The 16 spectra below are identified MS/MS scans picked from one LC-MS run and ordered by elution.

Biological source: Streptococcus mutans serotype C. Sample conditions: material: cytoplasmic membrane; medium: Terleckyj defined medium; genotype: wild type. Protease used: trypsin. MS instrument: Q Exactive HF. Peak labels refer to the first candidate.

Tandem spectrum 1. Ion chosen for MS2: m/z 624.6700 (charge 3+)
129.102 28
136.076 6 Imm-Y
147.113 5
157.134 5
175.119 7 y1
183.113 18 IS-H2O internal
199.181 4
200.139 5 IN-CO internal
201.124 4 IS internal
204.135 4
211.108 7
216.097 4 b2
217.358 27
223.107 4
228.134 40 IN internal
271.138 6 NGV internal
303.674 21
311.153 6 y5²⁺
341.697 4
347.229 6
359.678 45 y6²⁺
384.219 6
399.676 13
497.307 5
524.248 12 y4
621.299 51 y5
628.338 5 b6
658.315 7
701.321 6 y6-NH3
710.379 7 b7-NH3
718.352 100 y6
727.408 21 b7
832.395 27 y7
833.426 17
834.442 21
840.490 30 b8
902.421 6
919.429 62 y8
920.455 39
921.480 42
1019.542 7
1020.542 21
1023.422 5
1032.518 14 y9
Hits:
* TNKINGVLISNPPYGER | confident, 99%
Precursor error: -1.0 ppm
Bonds covered: 10 of 16
Organism: Streptococcus mutans
Order not fixed by the main ion series: T1-N2, K3-G6, Y14-E16

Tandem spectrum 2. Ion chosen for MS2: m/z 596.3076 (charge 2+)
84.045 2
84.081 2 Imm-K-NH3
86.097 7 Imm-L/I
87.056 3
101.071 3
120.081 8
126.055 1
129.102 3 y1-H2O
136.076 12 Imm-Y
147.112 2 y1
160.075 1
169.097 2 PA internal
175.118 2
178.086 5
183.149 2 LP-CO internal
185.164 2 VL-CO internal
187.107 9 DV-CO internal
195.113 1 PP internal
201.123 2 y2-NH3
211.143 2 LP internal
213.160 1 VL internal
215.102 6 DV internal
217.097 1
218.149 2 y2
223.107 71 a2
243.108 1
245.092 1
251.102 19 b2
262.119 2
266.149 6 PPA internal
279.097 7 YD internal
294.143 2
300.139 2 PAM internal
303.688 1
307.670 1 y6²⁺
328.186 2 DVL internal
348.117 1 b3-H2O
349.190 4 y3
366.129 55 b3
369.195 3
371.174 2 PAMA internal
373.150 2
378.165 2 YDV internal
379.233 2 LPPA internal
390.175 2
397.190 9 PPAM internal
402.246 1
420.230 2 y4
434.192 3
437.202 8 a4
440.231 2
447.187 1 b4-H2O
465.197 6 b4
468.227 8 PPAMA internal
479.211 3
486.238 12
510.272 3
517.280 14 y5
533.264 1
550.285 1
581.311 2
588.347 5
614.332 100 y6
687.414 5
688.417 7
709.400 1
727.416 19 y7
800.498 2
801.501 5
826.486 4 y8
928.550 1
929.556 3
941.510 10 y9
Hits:
* SYDVLPPAMAK | confident, 99%
Precursor error: +0.1 ppm
Bonds covered: 9 of 10
Organism: Streptococcus mutans
Order not fixed by the main ion series: S1-Y2

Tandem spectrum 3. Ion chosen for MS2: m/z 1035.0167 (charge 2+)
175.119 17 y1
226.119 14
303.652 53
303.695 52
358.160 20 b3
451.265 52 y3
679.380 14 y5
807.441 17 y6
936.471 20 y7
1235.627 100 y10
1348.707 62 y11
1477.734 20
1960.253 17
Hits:
* LEDAYELGNKEQIDLYR | confident, 99%
Precursor error: +3.6 ppm
Bonds covered: 8 of 16
Organism: Streptococcus mutans
Order not fixed by the main ion series: L1-D3, A4-E6, G8-K10, I13-D14, L15-Y16

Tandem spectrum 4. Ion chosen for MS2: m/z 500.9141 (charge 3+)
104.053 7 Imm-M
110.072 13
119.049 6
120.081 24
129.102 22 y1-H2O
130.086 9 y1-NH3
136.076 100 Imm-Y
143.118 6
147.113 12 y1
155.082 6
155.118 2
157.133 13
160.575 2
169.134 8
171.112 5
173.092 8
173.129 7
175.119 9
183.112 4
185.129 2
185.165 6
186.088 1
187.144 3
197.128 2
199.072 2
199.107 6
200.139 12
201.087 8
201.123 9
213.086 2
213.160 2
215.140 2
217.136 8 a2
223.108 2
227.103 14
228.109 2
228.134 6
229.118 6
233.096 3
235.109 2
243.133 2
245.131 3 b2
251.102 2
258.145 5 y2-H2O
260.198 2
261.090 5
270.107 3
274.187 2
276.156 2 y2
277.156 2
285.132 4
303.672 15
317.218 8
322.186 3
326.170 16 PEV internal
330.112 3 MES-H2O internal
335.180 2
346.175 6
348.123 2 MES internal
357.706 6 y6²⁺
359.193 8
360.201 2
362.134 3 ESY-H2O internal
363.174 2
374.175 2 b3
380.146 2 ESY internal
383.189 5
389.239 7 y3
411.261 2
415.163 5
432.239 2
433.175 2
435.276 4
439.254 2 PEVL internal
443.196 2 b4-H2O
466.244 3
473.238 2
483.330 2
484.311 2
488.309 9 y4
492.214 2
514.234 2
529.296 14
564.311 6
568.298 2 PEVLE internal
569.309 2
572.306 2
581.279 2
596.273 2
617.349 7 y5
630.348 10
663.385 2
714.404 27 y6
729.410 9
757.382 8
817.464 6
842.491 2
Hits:
* IMESYYPEVLEK | confident, 99%
Precursor error: -0.9 ppm
Bonds covered: 8 of 11
Organism: Streptococcus mutans
Order not fixed by the main ion series: I1-M2, S4-Y6

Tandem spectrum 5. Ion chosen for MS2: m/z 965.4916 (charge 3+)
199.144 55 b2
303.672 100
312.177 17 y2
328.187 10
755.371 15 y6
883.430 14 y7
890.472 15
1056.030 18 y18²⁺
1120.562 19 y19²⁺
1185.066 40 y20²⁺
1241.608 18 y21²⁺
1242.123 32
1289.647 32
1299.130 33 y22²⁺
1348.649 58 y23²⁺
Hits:
* VVVDLEEAQTERPTISMIQSQVEHR | probable, 90%
Precursor error: -2.6 ppm
Bonds covered: 9 of 24
Organism: Streptococcus mutans
Order not fixed by the main ion series: A8-I18, S20-E23, H24-R25

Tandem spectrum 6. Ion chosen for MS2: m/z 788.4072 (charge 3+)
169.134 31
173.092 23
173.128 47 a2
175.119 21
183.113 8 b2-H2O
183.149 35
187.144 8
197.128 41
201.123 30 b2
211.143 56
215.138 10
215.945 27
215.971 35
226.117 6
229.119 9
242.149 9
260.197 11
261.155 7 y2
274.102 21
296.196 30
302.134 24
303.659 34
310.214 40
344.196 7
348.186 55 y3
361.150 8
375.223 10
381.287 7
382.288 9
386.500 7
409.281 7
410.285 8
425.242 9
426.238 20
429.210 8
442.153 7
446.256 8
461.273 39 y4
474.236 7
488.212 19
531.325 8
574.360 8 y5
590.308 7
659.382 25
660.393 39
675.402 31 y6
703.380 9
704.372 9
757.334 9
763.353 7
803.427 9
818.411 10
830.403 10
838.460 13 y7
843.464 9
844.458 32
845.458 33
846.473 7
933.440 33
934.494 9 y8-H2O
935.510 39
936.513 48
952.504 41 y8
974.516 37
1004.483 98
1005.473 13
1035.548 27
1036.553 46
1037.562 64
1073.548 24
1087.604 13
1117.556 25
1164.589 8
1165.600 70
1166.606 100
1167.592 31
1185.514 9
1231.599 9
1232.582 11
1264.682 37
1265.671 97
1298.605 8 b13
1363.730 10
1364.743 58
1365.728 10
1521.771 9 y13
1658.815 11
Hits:
* LSGGGAVYHDLNNLNYTIISNK | probable, 90%
Precursor error: +3.4 ppm
Bonds covered: 10 of 21
Organism: Streptococcus mutans
Order not fixed by the main ion series: L1-S2, G3-H9, D10-N13, N21-K22
Looks chimeric with: LPVVETFQGAGIVSR [z=2] - 175.12 (y1), 211.14 (b2), 310.21 (b3), 409.28 (b4), 531.33 (y5), 659.38 (y7), 1035.55 (y10), 1164.59 (y11)

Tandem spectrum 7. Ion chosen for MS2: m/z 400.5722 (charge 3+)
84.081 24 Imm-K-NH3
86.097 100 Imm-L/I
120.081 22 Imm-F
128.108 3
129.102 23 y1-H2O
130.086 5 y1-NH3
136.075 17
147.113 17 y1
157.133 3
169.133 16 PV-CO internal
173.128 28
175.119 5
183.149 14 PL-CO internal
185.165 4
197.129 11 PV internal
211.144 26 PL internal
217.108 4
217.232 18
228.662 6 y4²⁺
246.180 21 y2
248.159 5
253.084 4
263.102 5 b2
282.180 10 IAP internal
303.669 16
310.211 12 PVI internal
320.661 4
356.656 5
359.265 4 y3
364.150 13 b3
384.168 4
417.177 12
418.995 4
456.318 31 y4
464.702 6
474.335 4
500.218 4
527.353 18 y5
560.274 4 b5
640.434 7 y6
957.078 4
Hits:
* FDTPVIAPLVK | confident, 99%
Precursor error: -1.2 ppm
Bonds covered: 8 of 10
Organism: Streptococcus mutans
Order not fixed by the main ion series: F1-D2, P4-V5

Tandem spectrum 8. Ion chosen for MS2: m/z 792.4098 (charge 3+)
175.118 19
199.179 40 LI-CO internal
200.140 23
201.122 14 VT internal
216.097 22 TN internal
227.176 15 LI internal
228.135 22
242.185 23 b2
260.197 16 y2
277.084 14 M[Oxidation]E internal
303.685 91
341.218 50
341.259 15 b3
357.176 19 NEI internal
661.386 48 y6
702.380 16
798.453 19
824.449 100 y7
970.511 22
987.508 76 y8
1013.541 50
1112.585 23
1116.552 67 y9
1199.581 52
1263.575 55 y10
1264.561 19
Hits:
* LKVTNEITNVM[Oxidation]EYYNSSLIK | probable, 90%
Precursor error: -0.6 ppm
Bonds covered: 8 of 19
Organism: Streptococcus mutans
Order not fixed by the main ion series: L1-K2, T4-V10, N15-L18, I19-K20

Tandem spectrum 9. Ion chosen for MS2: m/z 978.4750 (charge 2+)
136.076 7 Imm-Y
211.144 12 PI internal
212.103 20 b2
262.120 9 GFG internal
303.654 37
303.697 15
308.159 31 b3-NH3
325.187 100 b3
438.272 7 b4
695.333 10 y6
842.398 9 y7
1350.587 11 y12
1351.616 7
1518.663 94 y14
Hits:
* NPIIPASGC[Carbamidomethyl]FGFGQEYAK | probable, 90%
Precursor error: +5.5 ppm
Bonds covered: 6 of 17
Organism: Streptococcus mutans
Order not fixed by the main ion series: N1-P2, P5-A6, S7-G11, G13-K18

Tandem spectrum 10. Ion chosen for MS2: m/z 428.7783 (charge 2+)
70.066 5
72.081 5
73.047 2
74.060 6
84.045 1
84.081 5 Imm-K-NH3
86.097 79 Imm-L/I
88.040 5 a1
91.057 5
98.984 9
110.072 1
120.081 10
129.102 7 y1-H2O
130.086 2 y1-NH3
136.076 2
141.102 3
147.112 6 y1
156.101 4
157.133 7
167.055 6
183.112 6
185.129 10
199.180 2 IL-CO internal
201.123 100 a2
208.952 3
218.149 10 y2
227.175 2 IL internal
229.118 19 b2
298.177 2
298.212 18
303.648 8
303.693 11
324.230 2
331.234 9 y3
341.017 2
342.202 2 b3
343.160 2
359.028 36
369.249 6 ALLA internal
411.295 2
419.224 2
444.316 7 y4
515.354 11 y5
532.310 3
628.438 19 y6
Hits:
* DILALLAK | confident, 99%
Precursor error: -1.1 ppm
Bonds covered: 6 of 7
Organism: Streptococcus mutans
Order not fixed by the main ion series: D1-I2
Looks chimeric with: AILIDDILNTGK [z=3] - 185.13 (b2), 298.21 (b3), 411.30 (b4), 419.22 (y4), 532.31 (y5)

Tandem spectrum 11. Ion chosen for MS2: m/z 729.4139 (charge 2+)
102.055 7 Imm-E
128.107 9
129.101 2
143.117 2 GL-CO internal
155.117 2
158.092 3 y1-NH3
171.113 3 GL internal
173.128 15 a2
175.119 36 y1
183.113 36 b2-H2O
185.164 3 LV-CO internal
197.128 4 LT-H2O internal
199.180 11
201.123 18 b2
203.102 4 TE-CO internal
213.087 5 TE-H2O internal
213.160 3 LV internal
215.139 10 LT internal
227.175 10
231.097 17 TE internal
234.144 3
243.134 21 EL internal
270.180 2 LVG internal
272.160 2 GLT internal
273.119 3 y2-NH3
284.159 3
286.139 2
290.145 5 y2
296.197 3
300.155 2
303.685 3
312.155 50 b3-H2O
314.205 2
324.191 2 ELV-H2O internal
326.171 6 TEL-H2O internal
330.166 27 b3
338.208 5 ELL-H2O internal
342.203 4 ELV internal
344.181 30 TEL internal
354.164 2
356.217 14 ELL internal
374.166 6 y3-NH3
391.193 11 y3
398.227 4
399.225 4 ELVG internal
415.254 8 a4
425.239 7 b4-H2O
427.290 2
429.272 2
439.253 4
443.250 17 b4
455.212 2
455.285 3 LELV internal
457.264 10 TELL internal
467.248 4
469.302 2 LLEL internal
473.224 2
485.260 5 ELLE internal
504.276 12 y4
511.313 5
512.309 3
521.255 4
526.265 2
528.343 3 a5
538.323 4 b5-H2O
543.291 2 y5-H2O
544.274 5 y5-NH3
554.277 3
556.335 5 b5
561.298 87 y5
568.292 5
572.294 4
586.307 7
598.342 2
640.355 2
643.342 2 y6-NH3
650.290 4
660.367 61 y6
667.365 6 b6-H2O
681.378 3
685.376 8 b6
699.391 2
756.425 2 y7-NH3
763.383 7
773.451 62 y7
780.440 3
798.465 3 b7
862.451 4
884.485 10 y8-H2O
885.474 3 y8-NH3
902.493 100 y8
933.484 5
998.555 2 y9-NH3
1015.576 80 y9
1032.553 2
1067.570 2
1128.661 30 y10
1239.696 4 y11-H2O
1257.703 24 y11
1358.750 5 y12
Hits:
* VTELLELVGLTDR | confident, 99%
Precursor error: -0.3 ppm
Bonds covered: 12 of 12
Organism: Streptococcus mutans
Order not fixed by the main ion series: none
Looks chimeric with: IIGIDLGTTNSAVAVLEGTESK [z=3] - 227.18 (b2), 234.14 (y2), 512.31 (b5), 521.26 (y5), 763.38 (y7), 862.45 (y8), 933.48 (y9), 1032.55 (y10)

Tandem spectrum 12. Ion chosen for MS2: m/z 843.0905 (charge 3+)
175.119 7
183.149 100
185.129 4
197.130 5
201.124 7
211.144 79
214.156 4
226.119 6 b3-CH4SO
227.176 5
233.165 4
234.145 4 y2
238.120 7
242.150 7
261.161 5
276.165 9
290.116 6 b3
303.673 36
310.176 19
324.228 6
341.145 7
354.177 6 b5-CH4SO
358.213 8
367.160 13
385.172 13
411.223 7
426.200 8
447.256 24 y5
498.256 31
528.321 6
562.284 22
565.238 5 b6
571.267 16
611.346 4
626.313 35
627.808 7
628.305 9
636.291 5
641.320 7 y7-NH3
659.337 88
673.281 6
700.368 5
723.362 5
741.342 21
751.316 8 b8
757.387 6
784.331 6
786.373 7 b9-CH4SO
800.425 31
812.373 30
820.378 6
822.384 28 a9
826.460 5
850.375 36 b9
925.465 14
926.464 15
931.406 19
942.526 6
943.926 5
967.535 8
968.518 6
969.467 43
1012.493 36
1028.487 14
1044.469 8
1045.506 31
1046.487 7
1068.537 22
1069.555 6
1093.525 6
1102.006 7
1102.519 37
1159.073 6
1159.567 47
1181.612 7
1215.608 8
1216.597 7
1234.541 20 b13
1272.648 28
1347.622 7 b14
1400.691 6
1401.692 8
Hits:
* AAM[Oxidation]AGFADVPGTEIIVFYPNGGVSK | probable, 90%
Precursor error: +1.3 ppm
Bonds covered: 8 of 24
Organism: Streptococcus mutans
Order not fixed by the main ion series: A1-M3, A4-F6, A7-D8, P10-E13, I15-N20, G21-V23, S24-K25

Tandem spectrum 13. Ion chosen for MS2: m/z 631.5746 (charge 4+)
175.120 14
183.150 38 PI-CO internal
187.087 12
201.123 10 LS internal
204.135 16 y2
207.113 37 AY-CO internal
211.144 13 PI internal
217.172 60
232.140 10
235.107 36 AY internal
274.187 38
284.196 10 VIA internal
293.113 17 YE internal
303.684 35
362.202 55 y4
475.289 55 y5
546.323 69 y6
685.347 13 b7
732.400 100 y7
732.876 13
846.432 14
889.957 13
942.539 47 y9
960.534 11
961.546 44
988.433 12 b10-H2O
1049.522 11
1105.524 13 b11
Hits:
* GLSAEQVSSM[Oxidation]VIAYEPIWAIGTGK | probable, 90%
Precursor error: -1.3 ppm
Bonds covered: 8 of 23
Organism: Streptococcus mutans
Order not fixed by the main ion series: G1-V7, S8-V11, I12-E15, P16-I17, G21-T22, G23-K24

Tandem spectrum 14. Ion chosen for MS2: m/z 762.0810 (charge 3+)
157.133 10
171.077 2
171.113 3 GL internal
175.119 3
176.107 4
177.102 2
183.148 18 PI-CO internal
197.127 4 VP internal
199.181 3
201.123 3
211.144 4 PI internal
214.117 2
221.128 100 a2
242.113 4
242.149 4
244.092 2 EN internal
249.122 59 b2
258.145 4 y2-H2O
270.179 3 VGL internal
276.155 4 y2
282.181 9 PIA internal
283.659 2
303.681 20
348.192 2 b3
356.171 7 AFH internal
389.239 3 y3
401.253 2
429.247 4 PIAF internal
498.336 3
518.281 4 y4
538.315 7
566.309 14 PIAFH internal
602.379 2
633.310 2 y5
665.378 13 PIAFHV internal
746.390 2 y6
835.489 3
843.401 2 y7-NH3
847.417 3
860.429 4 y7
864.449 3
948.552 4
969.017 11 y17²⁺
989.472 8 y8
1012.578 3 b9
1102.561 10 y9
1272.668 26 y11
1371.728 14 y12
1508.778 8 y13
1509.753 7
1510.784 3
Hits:
* TFVPIAFHVGLLENLDELEK | confident, 99%
Precursor error: +2.7 ppm
Bonds covered: 13 of 19
Organism: Streptococcus mutans
Order not fixed by the main ion series: T1-F2, P4-F7, G10-L11, E19-K20

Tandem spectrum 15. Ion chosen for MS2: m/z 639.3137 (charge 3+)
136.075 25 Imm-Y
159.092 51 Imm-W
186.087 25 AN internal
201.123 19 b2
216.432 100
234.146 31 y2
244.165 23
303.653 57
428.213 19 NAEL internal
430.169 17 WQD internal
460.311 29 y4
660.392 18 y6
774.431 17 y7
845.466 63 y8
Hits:
* LSWQDYFMANAELISK | probable, 90%
Precursor error: +0.4 ppm
Bonds covered: 6 of 15
Organism: Streptococcus mutans
Order not fixed by the main ion series: L1-S2, W3-M8, A11-E12, S15-K16

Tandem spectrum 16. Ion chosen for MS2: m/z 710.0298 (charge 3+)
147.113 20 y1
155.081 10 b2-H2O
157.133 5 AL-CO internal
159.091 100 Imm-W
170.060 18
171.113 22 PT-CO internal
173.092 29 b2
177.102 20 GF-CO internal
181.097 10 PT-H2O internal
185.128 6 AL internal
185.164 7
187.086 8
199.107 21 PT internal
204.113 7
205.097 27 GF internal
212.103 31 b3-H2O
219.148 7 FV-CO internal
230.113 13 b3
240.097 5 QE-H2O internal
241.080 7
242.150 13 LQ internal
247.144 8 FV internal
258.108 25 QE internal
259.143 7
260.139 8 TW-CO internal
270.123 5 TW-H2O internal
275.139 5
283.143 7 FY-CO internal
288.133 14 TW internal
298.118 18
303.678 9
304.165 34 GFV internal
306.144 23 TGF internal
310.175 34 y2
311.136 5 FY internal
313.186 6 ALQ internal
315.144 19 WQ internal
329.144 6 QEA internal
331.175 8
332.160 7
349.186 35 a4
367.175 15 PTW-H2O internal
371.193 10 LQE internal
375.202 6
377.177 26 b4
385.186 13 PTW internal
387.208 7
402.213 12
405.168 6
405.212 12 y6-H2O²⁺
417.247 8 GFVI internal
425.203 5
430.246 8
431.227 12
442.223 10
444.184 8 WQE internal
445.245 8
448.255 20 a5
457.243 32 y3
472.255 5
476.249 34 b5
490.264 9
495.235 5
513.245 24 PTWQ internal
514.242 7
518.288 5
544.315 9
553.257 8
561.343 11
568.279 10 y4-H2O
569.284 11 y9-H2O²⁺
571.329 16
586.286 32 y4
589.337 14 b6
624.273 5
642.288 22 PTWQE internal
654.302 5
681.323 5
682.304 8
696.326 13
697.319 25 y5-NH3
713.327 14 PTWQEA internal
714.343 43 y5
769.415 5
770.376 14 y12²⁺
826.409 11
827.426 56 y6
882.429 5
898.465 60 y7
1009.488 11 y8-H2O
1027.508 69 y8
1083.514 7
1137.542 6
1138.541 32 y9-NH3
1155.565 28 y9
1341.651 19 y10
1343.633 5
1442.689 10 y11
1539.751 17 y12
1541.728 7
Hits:
* ATGFVIPTWQEALQEFYK | confident, 99%
Precursor error: -0.1 ppm
Bonds covered: 16 of 17
Order not fixed by the main ion series: A1-T2